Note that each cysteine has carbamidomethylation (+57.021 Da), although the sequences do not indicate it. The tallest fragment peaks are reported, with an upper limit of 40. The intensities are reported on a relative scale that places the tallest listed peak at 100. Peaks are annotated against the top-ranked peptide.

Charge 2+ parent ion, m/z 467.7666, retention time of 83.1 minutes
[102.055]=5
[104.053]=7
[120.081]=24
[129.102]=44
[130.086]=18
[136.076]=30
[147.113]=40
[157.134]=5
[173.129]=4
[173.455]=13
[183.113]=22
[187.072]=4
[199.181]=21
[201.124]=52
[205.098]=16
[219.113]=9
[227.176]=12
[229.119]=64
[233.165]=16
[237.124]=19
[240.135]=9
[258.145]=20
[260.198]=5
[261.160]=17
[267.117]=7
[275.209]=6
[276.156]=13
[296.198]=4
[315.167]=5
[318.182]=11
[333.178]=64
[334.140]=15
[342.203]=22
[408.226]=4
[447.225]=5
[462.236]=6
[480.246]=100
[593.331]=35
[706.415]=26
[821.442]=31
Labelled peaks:
480.246  y4
333.178  y3
229.119  b2
201.124  a2
129.102  y1-H2O
147.113  y1
593.331  y5
821.442  y7
706.415  y6
120.081  Imm-F
342.203  b3
199.181  internal II-CO
258.145  y2-H2O
130.086  y1-NH3
261.160  internal IF
233.165  internal IF-CO
205.098  internal FG
334.140  internal FGE
276.156  y2
227.176  internal II
318.182  internal IFG
462.236  y4-H2O
315.167  y3-H2O
102.055  Imm-E
447.225  internal IFGE
187.072  internal GE
Peptide candidates:
* IDIIFGEK [almost certain]
Molecular formula: C44H71N9O13
Explained intensity: 83%
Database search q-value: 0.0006
Neutral mass: 933.519 Da

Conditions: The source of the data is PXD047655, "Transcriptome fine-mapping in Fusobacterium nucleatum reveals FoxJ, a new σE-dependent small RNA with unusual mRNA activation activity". Sample from Fusobacterium nucleatum subsp. nucleatum ATCC 23726. Recorded for this sample: strain: ATCC 23726; material: cells; genome: NZ_CP028109.1. Digestion was done with trypsin. Recorded with HCD fragmentation (instrument: Orbitrap Fusion).